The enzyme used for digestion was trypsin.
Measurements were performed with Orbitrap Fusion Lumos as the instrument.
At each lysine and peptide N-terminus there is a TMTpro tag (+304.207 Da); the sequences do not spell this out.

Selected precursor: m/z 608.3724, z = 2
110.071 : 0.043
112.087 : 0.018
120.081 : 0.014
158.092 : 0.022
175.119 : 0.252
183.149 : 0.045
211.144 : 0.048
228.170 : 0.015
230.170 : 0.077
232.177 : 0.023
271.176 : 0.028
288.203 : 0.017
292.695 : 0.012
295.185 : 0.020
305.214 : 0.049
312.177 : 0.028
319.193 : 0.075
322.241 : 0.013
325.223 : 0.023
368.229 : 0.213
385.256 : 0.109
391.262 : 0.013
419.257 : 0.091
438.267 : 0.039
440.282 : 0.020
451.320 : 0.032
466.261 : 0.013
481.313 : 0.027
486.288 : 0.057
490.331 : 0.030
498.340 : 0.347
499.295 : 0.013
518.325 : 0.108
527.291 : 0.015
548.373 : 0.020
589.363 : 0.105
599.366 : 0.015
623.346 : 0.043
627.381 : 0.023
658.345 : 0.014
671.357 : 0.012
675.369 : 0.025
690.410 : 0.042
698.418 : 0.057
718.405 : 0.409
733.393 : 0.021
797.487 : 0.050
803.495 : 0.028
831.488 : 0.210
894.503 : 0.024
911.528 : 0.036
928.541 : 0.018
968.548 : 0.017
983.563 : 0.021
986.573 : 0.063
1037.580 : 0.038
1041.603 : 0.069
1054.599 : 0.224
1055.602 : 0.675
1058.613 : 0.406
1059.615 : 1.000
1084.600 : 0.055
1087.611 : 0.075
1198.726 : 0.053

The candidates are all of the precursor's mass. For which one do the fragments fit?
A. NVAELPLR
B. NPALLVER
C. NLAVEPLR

A - NVAELPLR.

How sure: 0.99
Assignments:
175.119  y1 +R
288.203  y2 +L
385.256  y3 +P
498.340  y4 +L
627.381  y5 +E
698.418  y6 +A
797.487  y7 +V
419.257  b1 +N
518.325  b2 +V
589.363  b3 +A
718.405  b4 +E
831.488  b5 +L
928.541  b6 +P
158.092  y1-NH3
271.176  y2-NH3
368.229  y3-NH3
481.313  y4-NH3
391.262  a1
490.331  a2
690.410  a4
803.495  a5
599.366  p-H2O 2+
112.087  imm. R-NH3
305.214  whole tag